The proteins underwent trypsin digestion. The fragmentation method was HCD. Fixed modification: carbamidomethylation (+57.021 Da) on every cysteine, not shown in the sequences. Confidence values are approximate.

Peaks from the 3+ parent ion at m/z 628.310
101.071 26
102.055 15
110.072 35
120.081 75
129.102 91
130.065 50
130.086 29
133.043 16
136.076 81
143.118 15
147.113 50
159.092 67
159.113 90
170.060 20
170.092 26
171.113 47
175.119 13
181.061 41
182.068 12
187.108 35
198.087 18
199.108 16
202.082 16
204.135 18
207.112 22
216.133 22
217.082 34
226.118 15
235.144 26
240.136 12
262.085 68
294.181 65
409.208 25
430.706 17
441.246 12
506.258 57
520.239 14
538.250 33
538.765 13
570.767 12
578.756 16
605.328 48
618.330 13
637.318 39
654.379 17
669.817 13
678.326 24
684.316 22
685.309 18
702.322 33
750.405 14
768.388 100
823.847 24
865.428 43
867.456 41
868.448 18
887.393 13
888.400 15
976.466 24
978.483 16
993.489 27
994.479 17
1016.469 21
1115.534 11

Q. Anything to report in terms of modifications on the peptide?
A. No modification to report.

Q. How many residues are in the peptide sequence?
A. 16 residues.

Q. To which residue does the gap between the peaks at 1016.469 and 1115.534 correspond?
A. The match is valine (V): gap 99.065, residue mass 99.068.

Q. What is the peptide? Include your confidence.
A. KSPQTCWQVYVSNSAK - very high

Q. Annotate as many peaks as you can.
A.
imm. Q 101.071
y1-H2O+ 129.102
y1-NH3+ 130.086
imm. C(cam) 133.043
imm. Y 136.076
y1+ 147.113
imm. W 159.092
b2-NH3+ 199.108
b2+ 216.133
b4+ 441.246
y5+ 506.258
y6+ 605.328
b6-H2O+ 684.316
b6+ 702.322
y7+ 768.388
y8+ 867.456
b7+ 888.400
y9-NH3+ 978.483
b8+ 1016.469
b9+ 1115.534

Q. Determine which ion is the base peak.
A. m/z 768.388, ion y7+, the last 7 residues (YVSNSAK), charge 1+.

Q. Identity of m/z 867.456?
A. m/z 867.456: y8+, the last 8 residues (VYVSNSAK), charge 1+.